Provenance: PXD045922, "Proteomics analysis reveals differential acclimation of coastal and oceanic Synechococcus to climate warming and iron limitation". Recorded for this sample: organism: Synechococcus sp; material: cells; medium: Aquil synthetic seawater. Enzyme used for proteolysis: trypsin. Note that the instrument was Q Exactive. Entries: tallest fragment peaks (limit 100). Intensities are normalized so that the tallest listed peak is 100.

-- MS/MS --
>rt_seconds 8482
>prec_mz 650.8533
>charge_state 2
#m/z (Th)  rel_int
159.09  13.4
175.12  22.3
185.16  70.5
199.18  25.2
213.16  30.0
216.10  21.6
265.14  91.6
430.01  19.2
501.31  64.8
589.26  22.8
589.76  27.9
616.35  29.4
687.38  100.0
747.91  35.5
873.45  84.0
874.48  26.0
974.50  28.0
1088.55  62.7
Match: VLNTWADVLNR, 99%
Modified residues: none
Molecular formula: C58H93N17O17
Calculated monoisotopic mass: 1299.6935 Da
Mass error: -1.1 ppm
Cleavages seen: 7 of 10
Peak identities:
- imm W, 159.09
- y1, 175.12
- a2, 185.16
- b2, 213.16
- internal NT, 216.10
- y4, 501.31
- y5, 616.35
- y6, 687.38
- y7, 873.45
- y8, 974.50
- y9, 1088.55